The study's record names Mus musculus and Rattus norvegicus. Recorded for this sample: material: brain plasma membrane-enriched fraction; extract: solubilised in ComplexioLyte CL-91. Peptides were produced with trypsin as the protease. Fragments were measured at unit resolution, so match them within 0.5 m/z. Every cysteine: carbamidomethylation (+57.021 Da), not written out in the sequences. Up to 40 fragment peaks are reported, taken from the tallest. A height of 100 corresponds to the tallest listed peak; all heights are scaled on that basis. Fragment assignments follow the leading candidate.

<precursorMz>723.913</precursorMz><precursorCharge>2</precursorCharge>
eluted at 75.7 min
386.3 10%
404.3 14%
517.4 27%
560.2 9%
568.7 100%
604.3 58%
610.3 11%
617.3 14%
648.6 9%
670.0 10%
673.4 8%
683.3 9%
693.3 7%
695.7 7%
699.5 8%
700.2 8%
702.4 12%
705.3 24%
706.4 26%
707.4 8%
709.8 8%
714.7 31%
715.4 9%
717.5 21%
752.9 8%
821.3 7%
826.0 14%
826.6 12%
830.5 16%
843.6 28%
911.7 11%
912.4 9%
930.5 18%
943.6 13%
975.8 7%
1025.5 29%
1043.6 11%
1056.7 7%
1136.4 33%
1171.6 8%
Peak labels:
mz,ion
404.3,y3 +QEK
517.4,y4 +L
604.3,y5 +S
717.5,y6 +L
830.5,y7 +L
943.6,y8 +L
1056.7,y9 +L
617.3,b5
843.6,b7 +LL
930.5,b8 +S
1043.6,b9 +L
1171.6,b10 +Q
386.3,y3-H2O
699.5,y6-H2O
826.6,b7-NH3
912.4,b8-H2O
1025.5,b9-H2O
702.4,a6
714.7,prec-H2O++
Assignment: NEFLLLLSLQEK - very strong
Elemental formula: C67H111N15O20; Matched intensity: 51%; Precursor neutral mass: 1445.811 Da; Order taken from the database: N1-F3, E11-K12